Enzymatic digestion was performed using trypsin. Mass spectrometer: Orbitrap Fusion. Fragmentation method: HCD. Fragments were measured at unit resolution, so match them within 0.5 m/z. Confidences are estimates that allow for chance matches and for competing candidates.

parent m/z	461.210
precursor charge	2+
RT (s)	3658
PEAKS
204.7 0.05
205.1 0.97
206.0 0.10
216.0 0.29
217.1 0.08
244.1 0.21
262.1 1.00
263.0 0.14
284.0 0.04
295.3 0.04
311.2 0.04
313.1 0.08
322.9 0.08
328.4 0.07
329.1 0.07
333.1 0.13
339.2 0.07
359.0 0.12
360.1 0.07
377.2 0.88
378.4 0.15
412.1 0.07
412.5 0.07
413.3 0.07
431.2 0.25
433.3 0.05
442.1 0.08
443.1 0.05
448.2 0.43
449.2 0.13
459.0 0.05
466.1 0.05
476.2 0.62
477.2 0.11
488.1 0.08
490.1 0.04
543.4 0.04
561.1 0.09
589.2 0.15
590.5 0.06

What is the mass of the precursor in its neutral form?
920.405 Da; that is (m/z − 1.00728) times 2.

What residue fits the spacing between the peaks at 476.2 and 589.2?
Measured gap 113.0 versus residue mass 113.1: a match to leucine or isoleucine (L/I).

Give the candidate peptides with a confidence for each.
M[Oxidation]NDVIAGW (confident, 98%)

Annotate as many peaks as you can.
y1+ at 205.1, b2-H2O+ or y2-H2O+ at 244.1, y2+ or b2+ at 262.1, y3+ at 333.1, b3-H2O+ at 359.0, b3+ at 377.2, b4+ at 476.2, b4+ isotope at 477.2, b5+ at 589.2

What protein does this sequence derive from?
Helicase ATP-binding domain-containing protein (AXX17_At5g33380, A0A178UJD5), residues 737 to 744; number of other genes with the same peptide: 4.

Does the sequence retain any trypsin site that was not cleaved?
Count: 0.